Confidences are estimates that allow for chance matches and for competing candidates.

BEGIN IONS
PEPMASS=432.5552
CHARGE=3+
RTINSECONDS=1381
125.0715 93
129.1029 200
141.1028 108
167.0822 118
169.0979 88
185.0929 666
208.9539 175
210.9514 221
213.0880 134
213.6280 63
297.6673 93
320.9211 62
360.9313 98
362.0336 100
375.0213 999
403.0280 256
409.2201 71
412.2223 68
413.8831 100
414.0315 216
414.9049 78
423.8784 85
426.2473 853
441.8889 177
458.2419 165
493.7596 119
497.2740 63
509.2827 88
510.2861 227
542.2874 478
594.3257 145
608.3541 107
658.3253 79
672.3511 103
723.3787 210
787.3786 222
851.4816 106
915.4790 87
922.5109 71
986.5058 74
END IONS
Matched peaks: 426.2473 y4; 213.6280 y4^2; 672.3511 y6; 787.3786 y7; 915.4790 y8; 458.2419 y8^2; 986.5058 y9; 493.7596 y9^2; 542.2874 y10^2; 213.0880 b2; 723.3787 b7; 409.2201 y4-NH3; 509.2827 y5-CH4SO; 608.3541 y6-CH4SO; 851.4816 y8-CH4SO; 922.5109 y9-CH4SO; 510.2861 y10-CH4SO^2; 185.0929 a2; 141.1028 internal-PA-CO; 169.0979 internal-PA; 412.2223 internal-PAKD; 658.3253 internal-PAKDVM[Oxidation]
Proposed peptides: {"DPPAKDVM[Oxidation]PGPR": 0.99}
Molecular formula: C55H90N16O18S
Calculated mass: 1294.6340 Da
Mass error: +7.6 ppm
Protein's organism: Homo sapiens

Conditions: Origin (species): Homo sapiens. The protease here was trypsin. Fragmented using HCD.